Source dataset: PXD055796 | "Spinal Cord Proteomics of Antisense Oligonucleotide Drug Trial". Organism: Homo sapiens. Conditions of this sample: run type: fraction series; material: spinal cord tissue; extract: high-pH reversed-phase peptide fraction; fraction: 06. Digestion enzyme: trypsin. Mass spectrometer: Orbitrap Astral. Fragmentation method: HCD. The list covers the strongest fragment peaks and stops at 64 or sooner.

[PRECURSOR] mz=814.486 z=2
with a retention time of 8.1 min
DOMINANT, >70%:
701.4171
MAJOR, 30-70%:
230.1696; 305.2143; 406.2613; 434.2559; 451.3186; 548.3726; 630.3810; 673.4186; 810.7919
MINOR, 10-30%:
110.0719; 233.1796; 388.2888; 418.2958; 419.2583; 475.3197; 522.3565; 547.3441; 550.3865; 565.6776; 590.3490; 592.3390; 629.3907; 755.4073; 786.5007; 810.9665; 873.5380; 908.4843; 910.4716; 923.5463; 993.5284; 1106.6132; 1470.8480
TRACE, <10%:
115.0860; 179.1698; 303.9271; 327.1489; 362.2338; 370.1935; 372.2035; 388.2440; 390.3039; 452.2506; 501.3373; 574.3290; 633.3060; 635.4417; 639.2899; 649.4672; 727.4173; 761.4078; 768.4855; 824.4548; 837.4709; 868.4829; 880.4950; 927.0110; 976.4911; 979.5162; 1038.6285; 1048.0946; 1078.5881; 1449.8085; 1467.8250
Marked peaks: 451.3186 [y1], 550.3865 [y2], 649.4672 [y3], 1038.6285 [y7], 418.2958 [b1], 475.3197 [b2], 590.3490 [b3], 761.4078 [b5], 908.4843 [b6], 979.5162 [b7], 1078.5881 [b8], 390.3039 [a1], 305.2143 [whole tag]
Best hit: (+304.21)-IGDGNFAVVK(+304.21) - 99%
PTMs: a TMTpro tag on the N-terminus and a TMTpro tag on K10 | Calculated monoisotopic mass: 1626.9590 Da | Explained intensity: 19% | Bonds covered: 8 of 9 | Specificity: one end was not made by the enzyme | Residues whose order the peaks leave open: G4-N5